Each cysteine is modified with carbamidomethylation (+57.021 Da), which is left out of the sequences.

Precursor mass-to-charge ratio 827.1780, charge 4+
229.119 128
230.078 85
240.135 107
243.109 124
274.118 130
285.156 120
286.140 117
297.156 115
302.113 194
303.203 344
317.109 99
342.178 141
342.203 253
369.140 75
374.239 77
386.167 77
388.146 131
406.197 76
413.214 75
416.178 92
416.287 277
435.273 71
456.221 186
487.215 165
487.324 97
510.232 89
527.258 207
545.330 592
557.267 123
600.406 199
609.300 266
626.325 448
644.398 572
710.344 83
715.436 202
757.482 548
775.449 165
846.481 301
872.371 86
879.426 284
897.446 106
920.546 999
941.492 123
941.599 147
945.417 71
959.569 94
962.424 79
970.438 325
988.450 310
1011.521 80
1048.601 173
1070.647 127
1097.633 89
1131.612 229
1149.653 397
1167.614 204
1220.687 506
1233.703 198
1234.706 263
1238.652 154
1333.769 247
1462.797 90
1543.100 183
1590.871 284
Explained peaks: y8+ = 920.546, y5+ = 545.330, y6+ = 644.398, y7+ = 757.482, y11+ = 1220.687, b7+ = 626.325, y10+ = 1149.653, y3+ = 303.203, b10-H2O+ = 970.438, b10+ = 988.450, y15+ = 1590.871, y4+ = 416.287, b7-NH3+ = 609.300, int(LVE) = 342.203, y12+ = 1333.769, b6+ = 527.258, y9+ = 1048.601, b4+ = 342.178, int(ASDN) = 388.146, int(VE) = 229.119, int(NGA) = 243.109, b3+ = 285.156, int(SDN) = 317.109, int(SDNV) = 416.178, b6-NH3+ = 510.232, int(DN) = 230.078, b8-NH3+ = 710.344, int(QGAE) = 386.167, b5+ = 413.214
Possible identities: {"AVNGANVTCTIASDNVQGAELATQYLVELVGK": "secure, 99%"}
Monoisotopic mass: 3304.6609 Da
Order not shown by the fragments: A1-N3, T8-T10, I11-Q17, G18-E20, V30-K32
Likely interfering peptide: EGVPIKPNPQAIYEILDILQVK, charge 3, m/z 826.47; its peaks: b3+ = 286.140, y3+ = 374.239, y4+ = 487.324, y5+ = 600.406, y6+ = 715.436, y8+ = 941.599, y9+ = 1070.647, b11+ = 1131.612, y10+ = 1233.703

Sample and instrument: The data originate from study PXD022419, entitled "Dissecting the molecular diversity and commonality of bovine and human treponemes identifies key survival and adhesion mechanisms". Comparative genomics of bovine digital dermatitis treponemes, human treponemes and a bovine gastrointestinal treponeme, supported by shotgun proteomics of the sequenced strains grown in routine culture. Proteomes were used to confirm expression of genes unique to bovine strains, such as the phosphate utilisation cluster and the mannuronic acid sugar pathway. The sample: organism: Treponema phagedenis; material: cell pellet. The enzyme used for digestion was trypsin. These spectra were measured on Q Exactive.